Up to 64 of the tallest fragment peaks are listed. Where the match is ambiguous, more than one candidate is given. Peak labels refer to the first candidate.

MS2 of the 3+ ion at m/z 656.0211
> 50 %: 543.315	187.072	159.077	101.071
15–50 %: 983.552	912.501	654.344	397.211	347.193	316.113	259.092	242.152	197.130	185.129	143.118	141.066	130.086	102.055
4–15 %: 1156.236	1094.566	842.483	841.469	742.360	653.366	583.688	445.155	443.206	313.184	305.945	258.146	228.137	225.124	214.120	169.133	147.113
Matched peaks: {"543.315": "y5+", "159.077": "a2+", "101.071": "immonium Q", "187.072": "b2+", "102.055": "immonium E", "347.193": "y3+", "983.552": "y10+", "316.113": "b3+", "654.344": "y6-NH3+", "242.152": "internal IQ", "130.086": "y1-NH3+", "912.501": "y9+", "259.092": "internal Q[Deamidated]E", "185.129": "internal LA", "197.130": "internal PV", "742.360": "b7+", "147.113": "y1+", "258.146": "y2-H2O+", "445.155": "b4+", "841.469": "y8+", "169.133": "internal PV-CO", "653.366": "y6-H2O+", "214.120": "internal AAA"}
Shortlist: {"DAQ[Deamidated]ELLAIQAAAVQPVAEK": "99%"}
Elemental formula: C86H144N22O30; Mass error: -0.2 ppm; Share of listed intensity explained: 79%; Cleavages seen: 10 of 18; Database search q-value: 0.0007; From protein: Phasin (phaP1, Q0KBV4); Protein positions: 60-78; Protein's organism: Cupriavidus necator

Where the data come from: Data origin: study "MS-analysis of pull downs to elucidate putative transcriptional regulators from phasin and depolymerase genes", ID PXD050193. Taxon: Cupriavidus necator H16. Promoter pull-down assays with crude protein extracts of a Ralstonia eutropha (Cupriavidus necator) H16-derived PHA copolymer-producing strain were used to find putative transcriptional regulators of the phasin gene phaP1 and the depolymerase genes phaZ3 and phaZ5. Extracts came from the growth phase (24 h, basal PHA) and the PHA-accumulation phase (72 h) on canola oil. Experimental condition: strain: Re2058/pCB113 (derived from H16); material: promoter pull-down eluate from crude protein extract; medium: mineral salts medium with canola oil and urea; treatment: promoter DNA pull-down. Enzyme used for proteolysis: trypsin. Spectrometer: Q Exactive HF. Multiply charged fragments may be listed at their singly charged m/z, since the data were charge-deconvoluted.